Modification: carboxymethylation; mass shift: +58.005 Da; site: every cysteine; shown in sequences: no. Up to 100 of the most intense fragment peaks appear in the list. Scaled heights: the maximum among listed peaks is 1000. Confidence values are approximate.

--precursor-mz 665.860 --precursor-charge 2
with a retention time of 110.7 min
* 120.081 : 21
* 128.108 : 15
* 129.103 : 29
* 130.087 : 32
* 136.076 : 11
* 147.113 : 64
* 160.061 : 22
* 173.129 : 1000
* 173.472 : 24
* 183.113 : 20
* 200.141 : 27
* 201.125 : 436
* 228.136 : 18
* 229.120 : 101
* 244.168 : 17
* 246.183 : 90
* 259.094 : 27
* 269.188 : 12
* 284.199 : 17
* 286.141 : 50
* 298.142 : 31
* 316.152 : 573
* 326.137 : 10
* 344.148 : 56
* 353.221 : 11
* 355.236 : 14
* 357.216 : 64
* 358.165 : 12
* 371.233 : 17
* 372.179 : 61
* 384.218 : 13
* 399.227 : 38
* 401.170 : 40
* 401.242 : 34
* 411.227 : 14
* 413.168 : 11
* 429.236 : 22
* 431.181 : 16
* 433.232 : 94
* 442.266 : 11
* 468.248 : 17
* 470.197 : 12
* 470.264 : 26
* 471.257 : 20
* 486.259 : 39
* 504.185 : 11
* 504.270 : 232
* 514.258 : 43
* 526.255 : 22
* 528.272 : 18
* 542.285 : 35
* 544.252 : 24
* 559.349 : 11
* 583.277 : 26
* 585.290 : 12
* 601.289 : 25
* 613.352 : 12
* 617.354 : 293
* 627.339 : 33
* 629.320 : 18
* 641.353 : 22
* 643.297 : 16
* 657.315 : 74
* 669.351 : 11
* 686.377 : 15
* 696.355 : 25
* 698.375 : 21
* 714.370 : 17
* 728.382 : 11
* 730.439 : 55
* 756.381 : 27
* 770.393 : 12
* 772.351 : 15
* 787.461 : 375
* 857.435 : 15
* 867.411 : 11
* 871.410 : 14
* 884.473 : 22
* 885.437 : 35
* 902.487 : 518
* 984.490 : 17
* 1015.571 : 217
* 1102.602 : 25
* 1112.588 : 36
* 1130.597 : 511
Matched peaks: y1 +K (147.113) | y2 +V (246.183) | y4 +T[+27.9949]E (504.270) | y5 +I (617.354) | y6 +I (730.439) | y7 +G (787.461) | y8 +D (902.487) | y9 +L (1015.571) | y10 +D (1130.597) | b2 +SL (201.125) | b3 +D (316.152) | b4 +L (429.236) | b6 +DG (601.289) | b7 +I (714.370) | y1-H2O (129.103) | y1-NH3 (130.087) | y3-H2O (357.216) | y4-H2O (486.259) | y8-H2O (884.473) | y10-H2O (1112.588) | b2-H2O (183.113) | b3-H2O (298.142) | b4-H2O (411.227) | b5-H2O (526.255) | b6-H2O (583.277) | b7-H2O (696.355) | a2 (173.129) | a4 (401.242) | a7 (686.377) | LD internal (229.120) | T[+27.9949]E internal (259.094) | GII internal (284.199) | LDG internal (286.141) | DLD internal (344.148) | T[+27.9949]EV internal (358.165) | IT[+27.9949]E internal (372.179) | LDGI internal (399.227) | DLDG internal (401.170)
Call: SLDLDGIIT[+27.9949]EVK
P(correct): 0.90
Modifications: formylation on T9; Formula: C58H99N13O22; Calculated monoisotopic mass: 1329.7028 Da; Intensity explained: 84%; Backbone bonds with an ion: 9 of 11; Source protein: Keratin, type II cytoskeletal 7 (KRT7, A0A287AG48); Position in protein: 257-268; Order not shown by the fragments: S1-L2, T9-E10

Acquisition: Organism(s): Sus scrofa. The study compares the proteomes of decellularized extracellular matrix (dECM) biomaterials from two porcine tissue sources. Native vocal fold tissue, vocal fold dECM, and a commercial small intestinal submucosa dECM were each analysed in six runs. The sample: material: vocal fold; treatment: decellularized. Proteolytic enzyme: trypsin. Measured on Orbitrap Fusion.